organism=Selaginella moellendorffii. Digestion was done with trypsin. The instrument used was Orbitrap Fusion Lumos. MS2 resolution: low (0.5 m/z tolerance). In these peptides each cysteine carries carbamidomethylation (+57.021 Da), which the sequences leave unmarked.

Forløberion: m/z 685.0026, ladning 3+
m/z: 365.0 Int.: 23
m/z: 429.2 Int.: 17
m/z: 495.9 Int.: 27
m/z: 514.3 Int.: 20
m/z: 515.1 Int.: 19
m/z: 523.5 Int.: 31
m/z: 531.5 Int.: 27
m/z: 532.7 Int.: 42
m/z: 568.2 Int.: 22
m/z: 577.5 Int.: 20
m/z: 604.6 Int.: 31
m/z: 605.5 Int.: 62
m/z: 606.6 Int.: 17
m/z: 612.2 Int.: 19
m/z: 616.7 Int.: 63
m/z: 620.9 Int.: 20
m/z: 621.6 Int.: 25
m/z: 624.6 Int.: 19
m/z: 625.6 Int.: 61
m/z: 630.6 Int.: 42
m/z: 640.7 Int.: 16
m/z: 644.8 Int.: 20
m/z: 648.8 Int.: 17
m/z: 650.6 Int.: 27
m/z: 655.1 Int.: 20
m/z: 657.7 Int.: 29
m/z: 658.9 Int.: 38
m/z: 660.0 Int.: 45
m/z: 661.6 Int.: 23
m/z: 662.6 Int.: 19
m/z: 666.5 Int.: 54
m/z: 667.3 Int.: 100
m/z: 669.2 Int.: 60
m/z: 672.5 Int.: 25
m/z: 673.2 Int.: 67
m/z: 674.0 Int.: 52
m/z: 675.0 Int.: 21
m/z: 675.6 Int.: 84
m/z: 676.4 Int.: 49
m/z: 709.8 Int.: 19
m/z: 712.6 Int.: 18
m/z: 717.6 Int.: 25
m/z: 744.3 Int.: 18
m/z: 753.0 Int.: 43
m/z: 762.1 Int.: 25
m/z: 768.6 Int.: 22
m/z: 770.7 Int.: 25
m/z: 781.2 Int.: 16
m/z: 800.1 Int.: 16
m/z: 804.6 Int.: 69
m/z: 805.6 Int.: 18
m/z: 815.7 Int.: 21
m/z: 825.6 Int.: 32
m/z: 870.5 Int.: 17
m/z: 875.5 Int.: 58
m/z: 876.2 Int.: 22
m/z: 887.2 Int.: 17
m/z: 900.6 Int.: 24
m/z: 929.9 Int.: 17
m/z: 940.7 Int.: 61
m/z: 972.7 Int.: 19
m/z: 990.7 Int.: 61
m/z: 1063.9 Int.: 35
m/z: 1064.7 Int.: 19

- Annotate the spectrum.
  [(531.5, "y4"), (630.6, "y5"), (717.6, "y6"), (804.6, "y7"), (990.7, "y8"), (495.9, "y8 2+"), (577.5, "y9 2+"), (744.3, "y12 2+"), (900.6, "b8"), (532.7, "b9 2+"), (625.6, "b10 2+"), (669.2, "b11 2+"), (712.6, "b12 2+"), (762.1, "b13 2+"), (875.5, "b15 2+"), (805.6, "y7 isotope")]

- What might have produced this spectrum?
  ARNPQTTMYWSSVNLER [99%]

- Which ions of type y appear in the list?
  y4, y5, y6, y7, y8, y9 and y12.